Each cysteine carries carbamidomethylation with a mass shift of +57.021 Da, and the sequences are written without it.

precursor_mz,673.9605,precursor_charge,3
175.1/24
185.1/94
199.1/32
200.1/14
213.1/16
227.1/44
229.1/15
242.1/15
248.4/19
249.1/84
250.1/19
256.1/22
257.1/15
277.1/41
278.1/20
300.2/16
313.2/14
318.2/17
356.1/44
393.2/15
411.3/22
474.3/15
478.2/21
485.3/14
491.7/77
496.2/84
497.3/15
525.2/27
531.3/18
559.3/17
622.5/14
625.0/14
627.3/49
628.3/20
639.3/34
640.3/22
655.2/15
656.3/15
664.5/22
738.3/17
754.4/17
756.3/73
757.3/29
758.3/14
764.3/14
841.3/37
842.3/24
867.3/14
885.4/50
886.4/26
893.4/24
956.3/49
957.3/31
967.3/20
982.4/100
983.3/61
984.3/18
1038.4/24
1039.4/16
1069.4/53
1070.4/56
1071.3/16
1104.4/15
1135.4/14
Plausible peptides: none found

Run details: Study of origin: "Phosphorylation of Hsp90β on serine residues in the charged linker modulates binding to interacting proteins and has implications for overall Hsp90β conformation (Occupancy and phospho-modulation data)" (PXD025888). Material from Homo sapiens was analysed. For these measurements the instrument was Orbitrap Fusion. MS2 resolution: low (0.5 m/z tolerance).